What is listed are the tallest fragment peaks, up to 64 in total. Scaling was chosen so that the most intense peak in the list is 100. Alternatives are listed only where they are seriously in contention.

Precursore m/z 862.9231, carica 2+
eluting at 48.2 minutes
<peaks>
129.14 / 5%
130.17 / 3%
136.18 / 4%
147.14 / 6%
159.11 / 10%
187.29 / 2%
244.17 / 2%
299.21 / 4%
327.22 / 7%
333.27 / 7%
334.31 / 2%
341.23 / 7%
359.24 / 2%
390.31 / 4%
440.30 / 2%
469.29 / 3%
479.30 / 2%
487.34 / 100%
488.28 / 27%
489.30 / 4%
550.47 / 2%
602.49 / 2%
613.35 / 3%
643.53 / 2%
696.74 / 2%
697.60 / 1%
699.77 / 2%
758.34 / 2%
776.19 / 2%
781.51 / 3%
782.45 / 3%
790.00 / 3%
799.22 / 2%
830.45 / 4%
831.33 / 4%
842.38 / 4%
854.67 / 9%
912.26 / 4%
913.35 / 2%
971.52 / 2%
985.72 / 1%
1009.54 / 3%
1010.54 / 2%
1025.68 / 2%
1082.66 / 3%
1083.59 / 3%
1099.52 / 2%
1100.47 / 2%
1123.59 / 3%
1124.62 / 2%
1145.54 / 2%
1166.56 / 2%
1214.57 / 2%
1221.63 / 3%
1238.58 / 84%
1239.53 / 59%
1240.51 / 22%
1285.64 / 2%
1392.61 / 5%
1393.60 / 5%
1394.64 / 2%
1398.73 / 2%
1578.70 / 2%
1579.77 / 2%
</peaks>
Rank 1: YYIADRLNNDPGWK
Est. probability: 99%
Modified residues: none
Calculated monoisotopic mass: 1723.8318 Da
Error: -0.1 ppm
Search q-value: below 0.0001
Organism: Mus musculus
Fragment annotation: {"y1+ +K": 147.14, "y2+ +W": 333.27, "y3+ +G": 390.31, "y4+ +P": 487.34, "y7+ +NND": 830.45, "y9+ +RL": 1099.52, "y9++": 550.47, "y10+ +D": 1214.57, "y11+ +A": 1285.64, "b2+ +YY": 327.22, "b3+ +I": 440.30, "b6+ +ADR": 782.45, "b8+ +LN": 1009.54, "b9+ +N": 1123.59, "b10+ +D": 1238.58, "b12+ +PG": 1392.61, "b13++ +W": 790.00, "y1-H2O+": 129.14, "y4-H2O+": 469.29, "y9-NH3+": 1082.66, "b10-NH3+": 1221.63, "a2+": 299.21, "imm W": 159.11, "y4+ isotope": 488.28, "b8+ isotope": 1010.54, "y9+ isotope": 1100.47, "b9+ isotope": 1124.62, "b10+ isotope": 1239.53, "b12+ isotope": 1393.60}

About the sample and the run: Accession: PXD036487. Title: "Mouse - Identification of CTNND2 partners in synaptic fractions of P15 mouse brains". The sample is from Mus musculus. Recorded for this sample: strain: Swiss; material: brain synaptic membrane fraction; time: postnatal day 15. Protease: trypsin. The peptide ions were fragmented by HCD; the mass spectrometer was Orbitrap Fusion. Low-resolution MS/MS; allow 0.5 m/z on fragment masses.